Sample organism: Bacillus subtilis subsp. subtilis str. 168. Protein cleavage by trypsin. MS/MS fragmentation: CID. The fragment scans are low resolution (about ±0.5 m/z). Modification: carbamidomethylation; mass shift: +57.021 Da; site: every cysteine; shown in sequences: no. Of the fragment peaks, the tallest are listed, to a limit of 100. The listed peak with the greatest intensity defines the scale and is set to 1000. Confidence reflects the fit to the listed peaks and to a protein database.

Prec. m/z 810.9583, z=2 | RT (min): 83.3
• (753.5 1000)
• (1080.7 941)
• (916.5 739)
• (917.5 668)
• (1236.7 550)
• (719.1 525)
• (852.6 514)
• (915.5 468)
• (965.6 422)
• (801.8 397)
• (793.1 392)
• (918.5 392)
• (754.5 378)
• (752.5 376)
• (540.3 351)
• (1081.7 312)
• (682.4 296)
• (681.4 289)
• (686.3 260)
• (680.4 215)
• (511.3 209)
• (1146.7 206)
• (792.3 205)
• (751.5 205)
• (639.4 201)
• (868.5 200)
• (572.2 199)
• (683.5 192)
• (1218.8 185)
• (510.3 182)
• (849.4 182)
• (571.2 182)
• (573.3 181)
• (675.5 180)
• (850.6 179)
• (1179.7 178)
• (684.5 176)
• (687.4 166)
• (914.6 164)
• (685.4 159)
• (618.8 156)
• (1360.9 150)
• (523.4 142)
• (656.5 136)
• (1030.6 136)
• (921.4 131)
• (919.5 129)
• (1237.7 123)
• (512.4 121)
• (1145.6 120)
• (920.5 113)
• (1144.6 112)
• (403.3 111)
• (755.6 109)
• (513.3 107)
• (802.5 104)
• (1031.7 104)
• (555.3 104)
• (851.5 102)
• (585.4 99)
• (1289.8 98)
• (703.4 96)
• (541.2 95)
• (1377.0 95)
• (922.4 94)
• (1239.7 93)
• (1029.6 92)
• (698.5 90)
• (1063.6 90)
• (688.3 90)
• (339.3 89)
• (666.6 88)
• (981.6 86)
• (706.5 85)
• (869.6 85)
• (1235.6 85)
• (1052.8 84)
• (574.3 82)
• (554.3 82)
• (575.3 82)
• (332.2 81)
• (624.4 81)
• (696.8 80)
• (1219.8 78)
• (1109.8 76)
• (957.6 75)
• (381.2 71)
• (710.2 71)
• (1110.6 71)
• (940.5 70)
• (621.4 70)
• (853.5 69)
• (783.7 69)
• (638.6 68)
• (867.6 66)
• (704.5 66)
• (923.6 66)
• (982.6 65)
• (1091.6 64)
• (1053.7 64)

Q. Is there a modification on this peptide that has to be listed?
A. No modifications to list.

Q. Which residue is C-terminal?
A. K, that is, lysine.

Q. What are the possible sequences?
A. LASLGVDLVNVHAAGGK
Probability: 99%

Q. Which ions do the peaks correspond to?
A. 332.2 is y4 | 403.3 is y5 | 523.4 is b6-H2O | 540.3 is y6 | 541.2 is y6 M+1 | 621.4 is y7-H2O | 638.6 is b7-H2O | 639.4 is y7 | 656.5 is b7 | 675.5 is y14^2 | 719.1 is y15^2 | 751.5 is b8-H2O | 753.5 is y8 | 754.5 is y8 M+1 | 801.8 is p-H2O^2 | 852.6 is y9 | 853.5 is y9 M+1 | 868.5 is b9 | 869.6 is b9 M+1 | 965.6 is y10 | 982.6 is b10 | 1063.6 is b11-H2O or y11-NH3 | 1080.7 is y11 | 1179.7 is y12 | 1218.8 is b12 | 1236.7 is y13 | 1237.7 is y13 M+1 | 1289.8 is b13 | 1360.9 is b14